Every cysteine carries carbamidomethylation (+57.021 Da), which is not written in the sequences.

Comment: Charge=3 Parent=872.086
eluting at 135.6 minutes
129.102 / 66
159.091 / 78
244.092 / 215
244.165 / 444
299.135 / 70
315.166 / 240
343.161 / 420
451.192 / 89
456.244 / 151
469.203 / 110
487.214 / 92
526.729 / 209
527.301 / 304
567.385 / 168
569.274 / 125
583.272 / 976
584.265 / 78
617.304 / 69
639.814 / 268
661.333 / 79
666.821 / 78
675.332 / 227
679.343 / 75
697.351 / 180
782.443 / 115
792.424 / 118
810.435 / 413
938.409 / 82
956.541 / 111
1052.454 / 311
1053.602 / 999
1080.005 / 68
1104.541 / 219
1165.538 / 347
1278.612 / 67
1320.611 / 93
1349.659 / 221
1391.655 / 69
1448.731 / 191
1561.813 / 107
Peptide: (+27.99)-TNVLYELAQYASEPSEQEHLHK
Confidence: 35%
Other candidates: something else (65%)
Precursor neutral mass: 2613.236 Da
Ion assignments: {"1104.541": "y9", "1320.611": "y11", "1391.655": "y12", "1080.005": "y18²⁺", "244.092": "b2", "343.161": "b3", "456.244": "b4", "129.102": "y1-H2O", "315.166": "a3"}

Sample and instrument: Taxonomy: Mus musculus. The sample: genotype: wild type; material: lung; extract: integral membrane fraction (carbonate-extracted); time: adult. The digestion used trypsin.